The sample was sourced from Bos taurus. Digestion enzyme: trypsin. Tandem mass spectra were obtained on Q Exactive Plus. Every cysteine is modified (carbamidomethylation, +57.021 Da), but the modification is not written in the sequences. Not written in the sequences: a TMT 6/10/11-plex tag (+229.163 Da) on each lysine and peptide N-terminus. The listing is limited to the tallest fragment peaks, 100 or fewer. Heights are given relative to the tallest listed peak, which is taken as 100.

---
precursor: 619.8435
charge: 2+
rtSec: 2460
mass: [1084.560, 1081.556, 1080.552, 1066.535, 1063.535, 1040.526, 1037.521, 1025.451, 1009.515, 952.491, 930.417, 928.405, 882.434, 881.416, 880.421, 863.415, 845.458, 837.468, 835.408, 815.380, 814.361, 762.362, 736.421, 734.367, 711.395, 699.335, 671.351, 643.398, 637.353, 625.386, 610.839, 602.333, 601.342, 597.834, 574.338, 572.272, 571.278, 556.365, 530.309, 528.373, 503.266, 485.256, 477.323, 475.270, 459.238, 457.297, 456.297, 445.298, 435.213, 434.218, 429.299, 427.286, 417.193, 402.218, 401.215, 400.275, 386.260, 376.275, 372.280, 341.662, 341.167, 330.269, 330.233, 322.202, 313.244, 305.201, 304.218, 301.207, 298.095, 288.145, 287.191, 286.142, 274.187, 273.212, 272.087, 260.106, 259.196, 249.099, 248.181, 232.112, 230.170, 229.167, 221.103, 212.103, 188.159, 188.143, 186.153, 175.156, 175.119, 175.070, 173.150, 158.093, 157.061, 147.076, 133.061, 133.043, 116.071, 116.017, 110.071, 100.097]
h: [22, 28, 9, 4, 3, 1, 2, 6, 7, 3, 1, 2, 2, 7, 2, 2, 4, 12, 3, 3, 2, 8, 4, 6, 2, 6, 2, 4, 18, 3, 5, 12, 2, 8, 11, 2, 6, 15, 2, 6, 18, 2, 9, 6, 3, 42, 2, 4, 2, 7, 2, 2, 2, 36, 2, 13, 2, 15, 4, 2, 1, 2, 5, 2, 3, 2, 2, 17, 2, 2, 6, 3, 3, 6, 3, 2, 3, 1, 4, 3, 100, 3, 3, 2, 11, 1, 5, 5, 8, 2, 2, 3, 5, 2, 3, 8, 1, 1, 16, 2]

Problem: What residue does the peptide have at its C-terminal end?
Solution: Lysine [K].

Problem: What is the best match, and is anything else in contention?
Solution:
- GDTVCTK	almost certain

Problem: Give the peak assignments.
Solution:
133.043 imm C(cam)
230.170 cleaved tag
259.196 a1
287.191 b1
376.275 y1
402.218 b2
475.270 a3
477.323 y2
485.256 b3-18
503.266 b3
574.338 a4
602.333 b4
610.839 prec-18^2
637.353 y3
734.367 a5
736.421 y4
762.362 b5
837.468 y5
863.415 b6
952.491 y6

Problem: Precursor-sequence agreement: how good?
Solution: The theoretical value, m/z 619.8444, yields a relative error of -1.4 ppm.